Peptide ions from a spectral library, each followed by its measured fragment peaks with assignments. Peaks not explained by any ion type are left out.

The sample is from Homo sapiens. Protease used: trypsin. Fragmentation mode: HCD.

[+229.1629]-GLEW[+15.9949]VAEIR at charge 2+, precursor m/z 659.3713
112.087, 10.1 immonium R-NH3;
158.092, 18.5 y1-NH3;
159.092, 7.4 immonium W;
175.119, 100.0 y1;
230.170, 77.2 cleaved tag;
271.177, 7.5 y2-NH3;
287.192, 7.7 b1;
288.203, 30.0 y2;
400.277, 6.7 b2;
529.320, 29.5 b3;
731.400, 30.1 b4;
789.425, 10.9 y6;
802.468, 6.4 a5;
830.461, 11.2 b5;
901.501, 8.6 b6;
918.471, 6.7 y7;
1030.537, 13.4 b7
How sure: probable

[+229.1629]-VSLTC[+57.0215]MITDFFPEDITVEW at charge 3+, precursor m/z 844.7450
120.081, 72.1 immonium F;
133.043, 23.9 immonium C(cam);
159.092, 17.2 immonium W;
199.108, 12.3 int(PE-CO);
201.123, 18.3 int(SL);
205.097, 31.2 y1;
217.082, 10.4 int(TD);
227.103, 26.6 int(PE);
316.129, 43.9 y2-H2O;
329.239, 11.4 b1;
342.130, 95.0 int(PED);
416.269, 12.0 b2;
455.212, 15.6 int(PEDI);
489.200, 8.5 int(FPED);
529.356, 20.8 b3;
556.263, 10.4 int(PEDIT);
612.392, 16.4 b4-H2O;
630.401, 31.6 b4;
762.440, 16.9 a5;
772.422, 12.3 b5-H2O;
790.434, 91.1 b5;
893.478, 14.5 a6;
921.473, 100.0 b6;
1034.567, 11.6 b7;
1250.631, 63.0 b9;
1397.695, 15.3 b10;
1544.767, 8.3 b11
How sure: confident

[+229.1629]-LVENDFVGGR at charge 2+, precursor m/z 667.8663
112.087, 13.4 immonium R-NH3;
120.081, 55.4 immonium F;
158.092, 26.8 y1-NH3;
175.119, 62.0 y1;
215.114, 8.2 y2-NH3;
229.118, 9.1 int(VE);
230.170, 100.0 cleaved tag;
247.142, 6.1 int(FV);
272.135, 18.0 y3-NH3;
289.161, 11.6 y3;
315.260, 30.1 a1;
343.254, 43.9 b1;
388.232, 7.4 y4;
414.327, 6.1 a2;
442.323, 23.5 b2;
518.272, 7.8 y5-NH3;
535.299, 74.2 y5;
571.368, 14.8 b3;
659.357, 7.4 precursor-NH3++;
685.408, 27.5 b4;
764.371, 17.4 y7;
800.435, 97.3 b5;
893.407, 13.5 y8;
919.509, 10.5 a6;
947.502, 30.0 b6;
992.480, 35.4 y9;
1046.576, 6.5 b7
How sure: confident

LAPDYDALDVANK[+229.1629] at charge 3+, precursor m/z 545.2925
136.076, 79.0 immonium Y;
157.133, 31.6 a2;
185.128, 16.8 b2;
230.170, 100.0 cleaved tag;
300.155, 8.0 int(DAL);
350.135, 6.3 int(YDA);
376.150, 19.7 int(PDY);
376.276, 50.6 y1;
394.124, 7.4 int(DYD);
473.292, 21.4 y2-NH3;
490.319, 92.5 y2;
491.177, 54.8 int(PDYD);
561.356, 86.7 y3;
562.215, 36.3 int(PDYDA);
647.303, 11.7 a6;
660.423, 14.1 y4;
675.300, 13.3 b6;
775.450, 11.9 y5
How sure: confident